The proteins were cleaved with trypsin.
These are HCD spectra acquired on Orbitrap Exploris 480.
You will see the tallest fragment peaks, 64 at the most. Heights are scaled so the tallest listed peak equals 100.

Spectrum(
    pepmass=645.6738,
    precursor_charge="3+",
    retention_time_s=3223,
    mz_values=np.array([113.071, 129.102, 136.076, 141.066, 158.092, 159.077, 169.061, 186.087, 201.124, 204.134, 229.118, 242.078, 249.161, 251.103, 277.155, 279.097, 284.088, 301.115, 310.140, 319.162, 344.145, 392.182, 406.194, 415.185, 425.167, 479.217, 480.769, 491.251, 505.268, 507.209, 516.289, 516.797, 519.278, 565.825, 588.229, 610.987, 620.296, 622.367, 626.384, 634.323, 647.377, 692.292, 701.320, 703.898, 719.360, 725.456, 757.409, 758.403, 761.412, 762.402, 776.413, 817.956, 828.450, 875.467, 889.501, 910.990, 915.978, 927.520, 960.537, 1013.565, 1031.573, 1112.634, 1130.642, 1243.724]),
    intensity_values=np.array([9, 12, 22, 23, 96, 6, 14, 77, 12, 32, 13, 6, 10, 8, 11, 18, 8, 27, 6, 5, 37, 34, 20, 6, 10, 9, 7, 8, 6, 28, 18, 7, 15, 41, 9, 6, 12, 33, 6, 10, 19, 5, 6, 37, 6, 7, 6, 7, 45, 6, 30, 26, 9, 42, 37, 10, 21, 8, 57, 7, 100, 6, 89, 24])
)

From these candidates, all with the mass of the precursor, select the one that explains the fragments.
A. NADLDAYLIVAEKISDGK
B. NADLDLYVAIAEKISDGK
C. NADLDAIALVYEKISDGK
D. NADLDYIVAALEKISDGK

Candidate D.

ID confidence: 99%
What each peak is:
y2: 204.134
y3: 319.162
y4: 406.194
y5: 519.278
y6: 647.377
y7: 776.413
y8: 889.501
y9: 960.537
y9(2+): 480.769
y10: 1031.573
y10(2+): 516.289
y11: 1130.642
y11(2+): 565.825
y12: 1243.724
y12(2+): 622.367
y13(2+): 703.898
y14(2+): 761.412
y15(2+): 817.956
y16(2+): 875.467
y17(2+): 910.990
b2: 186.087
b3: 301.115
b6: 692.292
y1-18: 129.102
y7-18: 758.403
y10-18: 1013.565
y11-18: 1112.634
b2-17: 169.061
b3-17: 284.088
a2: 158.092
int. IS: 201.124
int. DL: 229.118
int. YI-28: 249.161
int. DY-28: 251.103
int. YI: 277.155
int. DY: 279.097
int. DLD: 344.145
int. LDY: 392.182
int. ADLD: 415.185
int. DYIV: 491.251
int. LDYI: 505.268
int. DLDY: 507.209
Y immonium: 136.076